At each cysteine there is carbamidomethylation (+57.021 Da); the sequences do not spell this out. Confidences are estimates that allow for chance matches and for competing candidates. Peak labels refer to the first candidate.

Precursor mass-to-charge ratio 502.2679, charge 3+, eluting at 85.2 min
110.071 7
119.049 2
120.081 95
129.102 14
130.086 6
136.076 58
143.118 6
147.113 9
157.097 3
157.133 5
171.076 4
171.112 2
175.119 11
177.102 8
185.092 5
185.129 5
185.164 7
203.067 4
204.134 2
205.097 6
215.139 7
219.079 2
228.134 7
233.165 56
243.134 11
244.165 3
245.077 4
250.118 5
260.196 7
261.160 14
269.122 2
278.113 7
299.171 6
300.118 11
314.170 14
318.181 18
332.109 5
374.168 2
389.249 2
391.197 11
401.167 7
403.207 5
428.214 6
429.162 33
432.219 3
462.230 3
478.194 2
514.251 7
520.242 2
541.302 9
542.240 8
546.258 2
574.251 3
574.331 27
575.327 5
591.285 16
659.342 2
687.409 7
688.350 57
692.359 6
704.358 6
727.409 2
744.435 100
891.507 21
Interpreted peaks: 147.11 -> y(1)+ +K, 260.20 -> y(2)+ +I, 688.35 -> y(6)+, 243.13 -> b(2)+ +IE, 314.17 -> b(3)+ +A, 541.30 -> b(5)+ +IN, 704.36 -> b(6)+ +Y, 129.10 -> y(1)-H2O+, 130.09 -> y(1)-NH3+, 215.14 -> a(2)+, 299.17 -> internal-AIN, 300.12 -> internal-PSD, 332.11 -> internal-SDE, 391.20 -> internal-INY, 428.21 -> internal-EAIN, 429.16 -> internal-PSDE, 136.08 -> Y immonium
Best candidate: IEAINYLPSDEIK
Probability correct: 0.99
PTMs: none
Intensity explained: 34%
Cleavages seen: 7 of 12
Taxon: Helicobacter pylori
Order not fixed by the main ion series: I1-E2, I4-N5, P8-E11
Probable second peptide in the scan: LFGLANTIR/2 at m/z 502.80, with 175.12 -> y(1)+, 261.16 -> b(2)+, 318.18 -> b(3)+, 389.25 -> y(3)+, 574.33 -> y(5)+, 687.41 -> y(6)+, 744.44 -> y(7)+, 891.51 -> y(8)+

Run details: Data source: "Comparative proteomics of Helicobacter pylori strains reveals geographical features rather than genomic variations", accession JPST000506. Recorded for this sample: organism: Helicobacter pylori. Proteolysis was carried out with trypsin.